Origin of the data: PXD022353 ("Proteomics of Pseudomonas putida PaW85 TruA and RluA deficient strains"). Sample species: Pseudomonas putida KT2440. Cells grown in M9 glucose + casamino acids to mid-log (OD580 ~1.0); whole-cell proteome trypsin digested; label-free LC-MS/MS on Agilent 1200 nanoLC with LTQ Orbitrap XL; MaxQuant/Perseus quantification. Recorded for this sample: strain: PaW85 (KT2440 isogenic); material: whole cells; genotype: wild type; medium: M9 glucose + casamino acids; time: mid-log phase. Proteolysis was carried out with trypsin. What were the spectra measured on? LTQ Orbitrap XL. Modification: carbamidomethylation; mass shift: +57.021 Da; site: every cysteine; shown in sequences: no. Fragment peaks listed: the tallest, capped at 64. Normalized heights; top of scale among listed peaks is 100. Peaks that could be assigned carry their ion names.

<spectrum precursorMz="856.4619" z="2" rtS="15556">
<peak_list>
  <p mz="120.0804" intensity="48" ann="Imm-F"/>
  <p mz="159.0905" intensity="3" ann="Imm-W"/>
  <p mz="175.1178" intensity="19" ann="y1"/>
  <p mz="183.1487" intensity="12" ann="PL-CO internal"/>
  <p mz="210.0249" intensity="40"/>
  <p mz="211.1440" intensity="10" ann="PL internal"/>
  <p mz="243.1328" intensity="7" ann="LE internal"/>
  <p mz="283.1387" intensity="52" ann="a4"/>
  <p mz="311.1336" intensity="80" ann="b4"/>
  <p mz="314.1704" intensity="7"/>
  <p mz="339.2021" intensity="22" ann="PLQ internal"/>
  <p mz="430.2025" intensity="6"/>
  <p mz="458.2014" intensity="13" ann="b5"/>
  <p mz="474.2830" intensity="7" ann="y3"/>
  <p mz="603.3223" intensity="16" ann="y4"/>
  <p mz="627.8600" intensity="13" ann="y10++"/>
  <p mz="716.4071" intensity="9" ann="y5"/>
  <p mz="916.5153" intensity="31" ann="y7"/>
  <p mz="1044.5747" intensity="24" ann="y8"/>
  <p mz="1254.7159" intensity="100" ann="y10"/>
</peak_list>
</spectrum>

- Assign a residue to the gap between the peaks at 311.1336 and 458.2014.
  Observed difference: 147.0678. Matching residue: phenylalanine (F). Residue mass: 147.0684.

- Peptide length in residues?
  15 residues.

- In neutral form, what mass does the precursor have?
  That works out to 1710.909 Da: (m/z − 1.00728) × 2.

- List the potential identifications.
  1) [Gln->pyro-Glu]-QAGAFPLQSLLEWLR | very high, 99%